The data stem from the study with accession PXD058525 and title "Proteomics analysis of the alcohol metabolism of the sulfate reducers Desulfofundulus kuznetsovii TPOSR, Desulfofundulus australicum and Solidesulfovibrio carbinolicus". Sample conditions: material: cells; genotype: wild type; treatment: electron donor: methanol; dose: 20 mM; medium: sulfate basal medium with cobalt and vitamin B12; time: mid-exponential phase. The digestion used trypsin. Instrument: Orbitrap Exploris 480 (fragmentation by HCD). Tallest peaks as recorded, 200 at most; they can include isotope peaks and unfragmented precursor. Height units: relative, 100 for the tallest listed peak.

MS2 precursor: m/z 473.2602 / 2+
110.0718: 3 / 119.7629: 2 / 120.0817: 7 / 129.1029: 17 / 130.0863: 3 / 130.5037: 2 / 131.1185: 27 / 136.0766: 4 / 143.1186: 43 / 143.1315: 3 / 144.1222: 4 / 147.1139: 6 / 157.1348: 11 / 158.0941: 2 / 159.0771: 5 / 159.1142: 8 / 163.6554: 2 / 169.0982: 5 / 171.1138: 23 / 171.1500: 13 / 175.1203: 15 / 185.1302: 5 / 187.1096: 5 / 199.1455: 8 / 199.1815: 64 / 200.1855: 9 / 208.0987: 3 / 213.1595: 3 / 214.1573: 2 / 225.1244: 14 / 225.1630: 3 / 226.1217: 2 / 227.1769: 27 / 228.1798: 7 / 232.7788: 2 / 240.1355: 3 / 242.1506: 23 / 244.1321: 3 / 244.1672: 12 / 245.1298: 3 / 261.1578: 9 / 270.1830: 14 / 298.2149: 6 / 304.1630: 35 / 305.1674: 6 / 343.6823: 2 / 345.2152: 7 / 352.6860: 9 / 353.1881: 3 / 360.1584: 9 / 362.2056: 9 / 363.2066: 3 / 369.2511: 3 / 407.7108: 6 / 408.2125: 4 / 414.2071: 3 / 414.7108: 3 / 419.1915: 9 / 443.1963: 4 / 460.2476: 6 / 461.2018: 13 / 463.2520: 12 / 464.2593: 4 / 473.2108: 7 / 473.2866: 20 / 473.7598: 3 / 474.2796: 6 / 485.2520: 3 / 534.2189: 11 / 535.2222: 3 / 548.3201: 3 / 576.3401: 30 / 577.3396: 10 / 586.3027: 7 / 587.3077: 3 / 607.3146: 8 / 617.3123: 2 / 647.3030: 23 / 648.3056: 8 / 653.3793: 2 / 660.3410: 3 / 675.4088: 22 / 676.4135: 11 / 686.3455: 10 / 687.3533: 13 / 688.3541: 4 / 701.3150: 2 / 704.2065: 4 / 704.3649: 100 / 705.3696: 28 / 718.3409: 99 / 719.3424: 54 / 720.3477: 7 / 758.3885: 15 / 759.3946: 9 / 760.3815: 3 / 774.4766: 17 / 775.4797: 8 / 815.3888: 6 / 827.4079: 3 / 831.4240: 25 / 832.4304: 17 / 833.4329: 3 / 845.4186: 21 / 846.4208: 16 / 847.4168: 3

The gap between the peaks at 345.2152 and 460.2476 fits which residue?
Measured gap 115.0324 versus residue mass 115.0269: a match to aspartate (D).

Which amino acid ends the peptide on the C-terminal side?
Lysine [K].

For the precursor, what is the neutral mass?
The neutral mass is 944.506 Da, from (m/z − 1.00728) × 2.

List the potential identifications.
IQPFDTPK
Confidence in the match: near certain

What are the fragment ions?
y1 147.11; y2 244.17; y3 345.22; y4 460.25; y5 607.31; y5^2 304.16; y6 704.36; y6^2 352.69; b2 242.15; y1-H2O 129.10; y1-NH3 130.09; y6-H2O^2 343.68; y7-NH3 815.39; y7-H2O^2 407.71; b2-NH3 225.12; a2 214.16; PFD internal 360.16; imm. F 120.08; y6^2 M+1 353.19; y7-H2O^2 M+1 408.21; y6 M+1 705.37
Probably co-isolated: GIVVLTTNK, 2+, precursor 472.80. Ions: b2 171.11; y2 261.16; b3 270.18; y3 362.21; b4 369.25; y4 463.25; y5 576.34; y6 675.41; y7 774.48